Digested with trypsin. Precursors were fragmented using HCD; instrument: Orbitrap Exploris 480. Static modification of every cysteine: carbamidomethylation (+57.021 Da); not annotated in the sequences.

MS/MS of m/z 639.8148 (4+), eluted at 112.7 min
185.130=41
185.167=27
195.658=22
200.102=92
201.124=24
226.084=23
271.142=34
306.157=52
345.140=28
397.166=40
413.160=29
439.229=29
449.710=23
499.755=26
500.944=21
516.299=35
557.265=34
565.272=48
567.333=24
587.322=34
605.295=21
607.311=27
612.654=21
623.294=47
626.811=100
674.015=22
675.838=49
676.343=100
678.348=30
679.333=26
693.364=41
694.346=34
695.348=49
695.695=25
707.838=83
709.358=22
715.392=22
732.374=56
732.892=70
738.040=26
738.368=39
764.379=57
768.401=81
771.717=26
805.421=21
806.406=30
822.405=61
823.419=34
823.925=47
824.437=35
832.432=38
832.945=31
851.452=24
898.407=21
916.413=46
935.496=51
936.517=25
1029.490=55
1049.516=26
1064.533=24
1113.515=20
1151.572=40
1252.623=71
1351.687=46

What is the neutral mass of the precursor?
2555.230 Da, obtained as 4 × (m/z − 1.00728).

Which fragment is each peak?
- y3, 439.229
- y4, 567.333
- y6, 851.452
- y7++, 499.755
- y8, 1113.515
- y8++, 557.265
- y10++, 679.333
- y11++, 707.838
- y12++, 764.379
- y17+++, 695.348
- y18+++, 738.040
- y19+++, 771.717
- b3, 345.140
- b8, 916.413
- b9, 1029.490
- y8-CH4SO, 1049.516
- y9-NH3++, 605.295
- y11-CH4SO++, 675.838
- y12-CH4SO++, 732.374
- b2-H2O, 226.084
- b8-H2O, 898.407
- b8-H2O++, 449.710
- y18+++ iso1, 738.368

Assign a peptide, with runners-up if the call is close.
[+42.0106]-SNTQAERSIIGMIDM[+15.9949]FHKYTR (confident)

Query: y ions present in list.
y3, y4, y6, y7, y8, y10, y11, y12, y17, y18 and y19.

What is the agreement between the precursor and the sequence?
Referenced to the computed m/z of 639.8138, the error is +1.6 ppm.

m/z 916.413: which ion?
The ion b8 gives the peak at m/z 916.413; it corresponds to the first 8 residues (SNTQAERS), charge 1+.